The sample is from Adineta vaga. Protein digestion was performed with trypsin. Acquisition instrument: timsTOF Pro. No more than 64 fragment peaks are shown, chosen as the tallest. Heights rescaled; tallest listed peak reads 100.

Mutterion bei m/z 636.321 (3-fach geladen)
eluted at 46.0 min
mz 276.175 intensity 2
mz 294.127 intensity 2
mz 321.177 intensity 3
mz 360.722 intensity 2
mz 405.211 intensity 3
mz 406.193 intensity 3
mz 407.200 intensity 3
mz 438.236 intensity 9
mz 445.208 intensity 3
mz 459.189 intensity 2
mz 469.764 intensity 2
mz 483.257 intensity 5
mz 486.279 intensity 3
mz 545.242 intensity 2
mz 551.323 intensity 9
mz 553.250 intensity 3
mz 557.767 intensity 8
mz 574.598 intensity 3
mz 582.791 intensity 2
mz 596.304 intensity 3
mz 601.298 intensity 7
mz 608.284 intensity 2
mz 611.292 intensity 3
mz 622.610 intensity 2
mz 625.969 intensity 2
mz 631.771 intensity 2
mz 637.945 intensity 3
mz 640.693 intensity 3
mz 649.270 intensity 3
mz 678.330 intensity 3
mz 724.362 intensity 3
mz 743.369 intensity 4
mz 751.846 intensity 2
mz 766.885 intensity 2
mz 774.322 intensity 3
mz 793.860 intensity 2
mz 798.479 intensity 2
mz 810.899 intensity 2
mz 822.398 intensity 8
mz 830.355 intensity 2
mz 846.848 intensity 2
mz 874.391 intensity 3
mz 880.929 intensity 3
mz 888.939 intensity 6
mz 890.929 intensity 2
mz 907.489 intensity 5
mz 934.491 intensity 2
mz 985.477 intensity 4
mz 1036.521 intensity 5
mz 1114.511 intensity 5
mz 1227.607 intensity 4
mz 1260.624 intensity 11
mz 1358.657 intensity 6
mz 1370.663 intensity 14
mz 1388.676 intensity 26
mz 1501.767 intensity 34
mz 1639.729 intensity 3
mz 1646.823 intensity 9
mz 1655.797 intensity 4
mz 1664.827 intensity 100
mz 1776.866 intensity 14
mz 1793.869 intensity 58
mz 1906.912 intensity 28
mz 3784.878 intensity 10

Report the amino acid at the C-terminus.
The residue is lysine (K).

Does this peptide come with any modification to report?
No.

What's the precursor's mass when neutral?
With 1.00728 as the proton mass, (m/z − 1.00728) × 3 = 1905.941 Da.

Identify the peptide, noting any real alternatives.
IEYLQSHENIEIYQK [99%]

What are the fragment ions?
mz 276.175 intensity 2 unknown
mz 294.127 intensity 2 unknown
mz 321.177 intensity 3 unknown
mz 360.722 intensity 2 unknown
mz 405.211 intensity 3 internal-YLQ
mz 406.193 intensity 3 b3
mz 407.200 intensity 3 unknown
mz 438.236 intensity 9 y3
mz 445.208 intensity 3 unknown
mz 459.189 intensity 2 unknown
mz 469.764 intensity 2 unknown
mz 483.257 intensity 5 unknown
mz 486.279 intensity 3 unknown
mz 545.242 intensity 2 unknown
mz 551.323 intensity 9 y4
mz 553.250 intensity 3 unknown
mz 557.767 intensity 8 b9++
mz 574.598 intensity 3 unknown
mz 582.791 intensity 2 unknown
mz 596.304 intensity 3 unknown
mz 601.298 intensity 7 unknown
mz 608.284 intensity 2 unknown
mz 611.292 intensity 3 unknown
mz 622.610 intensity 2 unknown
mz 625.969 intensity 2 unknown
mz 631.771 intensity 2 unknown
mz 637.945 intensity 3 unknown
mz 640.693 intensity 3 unknown
mz 649.270 intensity 3 unknown
mz 678.330 intensity 3 unknown
mz 724.362 intensity 3 unknown
mz 743.369 intensity 4 unknown
mz 751.846 intensity 2 unknown
mz 766.885 intensity 2 unknown
mz 774.322 intensity 3 unknown
mz 793.860 intensity 2 unknown
mz 798.479 intensity 2 unknown
mz 810.899 intensity 2 unknown
mz 822.398 intensity 8 unknown
mz 830.355 intensity 2 unknown
mz 846.848 intensity 2 unknown
mz 874.391 intensity 3 unknown
mz 880.929 intensity 3 b14++
mz 888.939 intensity 6 y14-NH3++
mz 890.929 intensity 2 unknown
mz 907.489 intensity 5 y7
mz 934.491 intensity 2 unknown
mz 985.477 intensity 4 unknown
mz 1036.521 intensity 5 y8
mz 1114.511 intensity 5 b9
mz 1227.607 intensity 4 b10
mz 1260.624 intensity 11 y10
mz 1358.657 intensity 6 unknown
mz 1370.663 intensity 14 y11-H2O
mz 1388.676 intensity 26 y11
mz 1501.767 intensity 34 y12
mz 1639.729 intensity 3 unknown
mz 1646.823 intensity 9 y13-H2O
mz 1655.797 intensity 4 unknown
mz 1664.827 intensity 100 y13
mz 1776.866 intensity 14 y14-NH3
mz 1793.869 intensity 58 y14
mz 1906.912 intensity 28 unknown
mz 3784.878 intensity 10 unknown

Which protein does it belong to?
Importin subunit alpha (EDS130_LOCUS15620, A0A814I0R2, Adineta ricciae), residues 470 to 484; it is shared, with other genes numbering 7.

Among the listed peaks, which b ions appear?
b3, b9, b10 and b14.

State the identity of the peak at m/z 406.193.
Identity of m/z 406.193: b3 - the first 3 residues (IEY), charge 1+.

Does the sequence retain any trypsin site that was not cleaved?
None present.